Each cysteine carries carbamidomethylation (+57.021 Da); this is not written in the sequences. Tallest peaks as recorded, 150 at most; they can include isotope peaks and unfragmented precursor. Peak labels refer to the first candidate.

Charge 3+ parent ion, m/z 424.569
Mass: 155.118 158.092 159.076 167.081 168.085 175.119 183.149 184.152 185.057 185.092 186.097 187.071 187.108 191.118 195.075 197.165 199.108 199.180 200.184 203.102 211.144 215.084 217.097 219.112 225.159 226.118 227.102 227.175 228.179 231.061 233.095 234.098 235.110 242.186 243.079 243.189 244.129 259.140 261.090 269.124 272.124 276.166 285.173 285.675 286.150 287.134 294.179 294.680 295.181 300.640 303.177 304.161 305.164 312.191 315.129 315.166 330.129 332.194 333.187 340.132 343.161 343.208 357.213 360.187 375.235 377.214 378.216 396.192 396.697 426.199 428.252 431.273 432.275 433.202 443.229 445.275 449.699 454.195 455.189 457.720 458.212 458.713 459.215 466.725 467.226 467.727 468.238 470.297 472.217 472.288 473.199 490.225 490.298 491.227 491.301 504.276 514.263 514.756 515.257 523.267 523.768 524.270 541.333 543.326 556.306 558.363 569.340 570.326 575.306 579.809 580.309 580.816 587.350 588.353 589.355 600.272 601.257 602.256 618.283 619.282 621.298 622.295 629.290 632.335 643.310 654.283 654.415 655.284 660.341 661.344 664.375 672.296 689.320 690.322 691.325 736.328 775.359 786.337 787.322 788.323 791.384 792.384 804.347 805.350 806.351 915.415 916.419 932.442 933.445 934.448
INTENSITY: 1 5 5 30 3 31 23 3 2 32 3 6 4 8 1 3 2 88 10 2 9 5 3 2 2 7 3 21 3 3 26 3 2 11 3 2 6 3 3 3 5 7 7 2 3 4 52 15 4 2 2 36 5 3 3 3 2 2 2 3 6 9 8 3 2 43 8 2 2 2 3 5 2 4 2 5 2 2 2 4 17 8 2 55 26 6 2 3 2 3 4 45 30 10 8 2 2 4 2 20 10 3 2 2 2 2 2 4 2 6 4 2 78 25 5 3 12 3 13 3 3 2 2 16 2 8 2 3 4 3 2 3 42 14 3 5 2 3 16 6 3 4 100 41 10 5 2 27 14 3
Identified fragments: 158.092 -> y1-NH3+; 159.076 -> DA-CO internal; 175.119 -> y1+; 187.071 -> DA internal; 199.180 -> a2+; 200.184 -> a2+ iso1; 227.175 -> b2+; 228.179 -> b2+ iso1; 242.186 -> IK internal; 243.189 -> IK internal iso1; 244.129 -> KD internal; 286.150 -> y2-H2O+; 287.134 -> y2-NH3+; 300.640 -> y5-H2O++; 304.161 -> y2+; 305.164 -> y2+ iso1; 315.129 -> DAQ internal; 315.166 -> KDA internal; 357.213 -> IKD internal; 428.252 -> IKDA internal; 433.202 -> y3+; 457.720 -> y8-H2O++; 458.212 -> y8-NH3++; 458.713 -> y8-NH3++ iso1; 459.215 -> y8-NH3++ iso2; 466.725 -> y8++; 467.226 -> y8++ iso1; 467.727 -> y8++ iso2; 470.297 -> LIKD internal; 472.217 -> y4-H2O+; 473.199 -> y4-NH3+; 490.225 -> y4+; 491.227 -> y4+ iso1; 514.263 -> y9-H2O++; 514.756 -> y9-NH3++; 515.257 -> y9-NH3++ iso1; 523.267 -> y9++; 523.768 -> y9++ iso1; 524.270 -> y9++ iso2; 579.809 -> y10++; 580.309 -> y10++ iso1; 580.816 -> y10++ iso2; 600.272 -> y5-H2O+; 601.257 -> y5-NH3+; 602.256 -> y5-NH3+ iso1; 618.283 -> y5+; 619.282 -> y5+ iso1; 654.415 -> b6+; 672.296 -> y6-NH3+; 689.320 -> y6+; 690.322 -> y6+ iso1; 691.325 -> y6+ iso2; 786.337 -> y7-H2O+; 787.322 -> y7-NH3+; 788.323 -> y7-NH3+ iso1; 804.347 -> y7+; 805.350 -> y7+ iso1; 806.351 -> y7+ iso2; 915.415 -> y8-NH3+; 916.419 -> y8-NH3+ iso1; 932.442 -> y8+; 933.445 -> y8+ iso1; 934.448 -> y8+ iso2
Matches: {"LLIKDAQGEER": 0.99}
Modified residues: none
Calculated monoisotopic mass: 1270.6881 Da
Intensity explained: 57%
Bonds covered: 10 of 10
Neutral mass: 1270.685 Da
Residues the ladder does not order: none

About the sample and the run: Species listed for the study: Alteromonas macleodii and Ruegeria pomeroyi DSS-3. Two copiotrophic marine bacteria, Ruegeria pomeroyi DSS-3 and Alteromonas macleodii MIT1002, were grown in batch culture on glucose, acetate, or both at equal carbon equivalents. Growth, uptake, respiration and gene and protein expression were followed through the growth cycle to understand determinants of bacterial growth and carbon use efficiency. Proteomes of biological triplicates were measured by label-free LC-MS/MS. The sample: strain: DSS-3; material: cells; medium: acetate. Digested with trypsin. Note that the instrument was Orbitrap Fusion.